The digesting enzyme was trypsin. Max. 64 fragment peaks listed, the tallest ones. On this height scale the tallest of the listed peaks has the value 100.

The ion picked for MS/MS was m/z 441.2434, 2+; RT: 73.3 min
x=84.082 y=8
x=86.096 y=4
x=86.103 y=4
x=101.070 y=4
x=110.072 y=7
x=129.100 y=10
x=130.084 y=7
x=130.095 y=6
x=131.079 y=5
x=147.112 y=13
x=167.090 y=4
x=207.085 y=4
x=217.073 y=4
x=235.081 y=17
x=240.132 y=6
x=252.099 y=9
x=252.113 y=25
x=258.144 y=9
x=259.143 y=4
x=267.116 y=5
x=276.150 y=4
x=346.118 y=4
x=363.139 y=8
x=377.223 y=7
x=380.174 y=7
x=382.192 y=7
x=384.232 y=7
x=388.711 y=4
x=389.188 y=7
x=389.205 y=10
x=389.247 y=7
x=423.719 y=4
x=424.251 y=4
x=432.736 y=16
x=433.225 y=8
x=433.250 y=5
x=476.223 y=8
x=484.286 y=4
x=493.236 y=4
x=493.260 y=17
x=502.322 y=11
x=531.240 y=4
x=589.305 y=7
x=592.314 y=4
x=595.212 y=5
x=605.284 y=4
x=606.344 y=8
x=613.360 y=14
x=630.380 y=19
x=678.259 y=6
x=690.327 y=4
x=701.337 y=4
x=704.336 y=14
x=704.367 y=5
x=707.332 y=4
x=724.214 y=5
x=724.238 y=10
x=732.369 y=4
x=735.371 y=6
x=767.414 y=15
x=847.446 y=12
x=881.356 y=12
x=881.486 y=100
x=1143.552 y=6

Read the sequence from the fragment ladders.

The precursor sits at m/z 441.2434 with charge 2+, so the neutral mass is 880.472 Da.

Reading from the C-terminal end, the y series starts at water plus a proton (19.018):
y1 147.112: +128.094 = K
y2 276.150: +129.038 = E
y3 389.247: +113.097 = L/I
y4 502.322: +113.075 = L/I
y5 630.380: +128.058 = Q
Delta mass, final y ion to intact peptide (MH+): 251.10 = a gap (could be H + N, in either order)

b ladder as read from the N-terminus, with a proton (1.007) as the base:
b2 252.113: +251.106 = a gap (could be H + N, in either order)
b3 380.174: +128.061 = Q
b4 493.260: +113.086 = L/I
b5 606.344: +113.084 = L/I
b6 735.371: +129.027 = E
Last b -> MH+ - H2O (whole peptide): 128.10 = K

So far the sequence reads {251.106}QLLEK, with masses in place of the unread parts. I and L are not distinguished.

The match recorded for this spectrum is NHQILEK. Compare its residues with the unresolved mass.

- NH: calculated 251.102, observed 251.106
The peptide's calculated mass is 880.477 Da.

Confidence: high
Peak assignments: immonium K-NH3 (84.082), immonium L/I (86.096), immonium H (110.072), y1-NH3 (130.084), y1 (147.112), b2-NH3 (235.081), b2 (252.113), y2-H2O (258.144), y2 (276.150), b3-NH3 (363.139), b3 (380.174), y6 2+ (384.232), y3 (389.247), precursor-NH3 2+ (432.736), b4-NH3 (476.223), b4 (493.260), y4 (502.322), b5-NH3 (589.305), b5 (606.344), y5-NH3 (613.360), y5 (630.380), b6 (735.371), precursor (881.486)